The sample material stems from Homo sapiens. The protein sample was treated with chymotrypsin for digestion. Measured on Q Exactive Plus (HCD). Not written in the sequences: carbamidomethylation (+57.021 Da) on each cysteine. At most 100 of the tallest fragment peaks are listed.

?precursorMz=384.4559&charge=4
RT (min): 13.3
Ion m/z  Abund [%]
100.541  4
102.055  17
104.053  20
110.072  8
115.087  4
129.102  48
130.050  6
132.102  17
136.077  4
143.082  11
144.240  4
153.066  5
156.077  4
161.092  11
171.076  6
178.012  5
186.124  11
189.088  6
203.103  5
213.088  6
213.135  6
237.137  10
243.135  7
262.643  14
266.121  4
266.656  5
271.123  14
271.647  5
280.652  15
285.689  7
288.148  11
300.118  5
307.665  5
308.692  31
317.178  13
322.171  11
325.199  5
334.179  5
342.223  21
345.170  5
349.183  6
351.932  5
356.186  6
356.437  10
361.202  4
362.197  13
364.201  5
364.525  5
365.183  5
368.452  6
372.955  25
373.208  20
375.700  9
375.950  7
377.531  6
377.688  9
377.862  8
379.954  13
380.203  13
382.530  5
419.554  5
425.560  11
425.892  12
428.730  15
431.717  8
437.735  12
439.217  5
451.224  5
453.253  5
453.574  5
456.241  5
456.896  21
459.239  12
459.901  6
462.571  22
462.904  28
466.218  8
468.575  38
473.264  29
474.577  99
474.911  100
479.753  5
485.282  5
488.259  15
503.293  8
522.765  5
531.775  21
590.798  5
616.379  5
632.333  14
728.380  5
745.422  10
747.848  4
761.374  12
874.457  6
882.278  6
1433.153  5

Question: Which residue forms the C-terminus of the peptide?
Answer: Leucine or isoleucine, L/I.

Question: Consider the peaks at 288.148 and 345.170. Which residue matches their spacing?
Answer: The observed gap, 57.022, agrees with the residue mass of glycine (G), 57.021.

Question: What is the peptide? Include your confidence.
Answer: {"MRGKSTEEARKEL": "almost certain, 99%"}

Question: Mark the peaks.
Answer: E immonium = 102.055, M immonium = 104.053, y1+ = 132.102, b4++ = 237.137, y2-H2O+ = 243.135, b2-NH3+ = 271.123, b5-H2O++ = 271.647, b5++ = 280.652, b2+ = 288.148, y5++ = 308.692, a3+ = 317.178, b6-H2O++ = 322.171, internal-RGK = 342.223, b3+ = 345.170, y6++ = 373.208, precursor-H2O++++ = 379.954, precursor-NH3++++ = 380.203, b11+++ = 425.560, b11+++ iso1 = 425.892, y7-H2O++ = 428.730, y7++ = 437.735, b4-NH3+ = 456.241, b12+++ = 468.575, b4+ = 473.264, internal-EARK = 485.282, y8++ = 488.259, y9-H2O++ = 522.765, y9++ = 531.775, y5+ = 616.379, y6+ = 745.422, y7+ = 874.457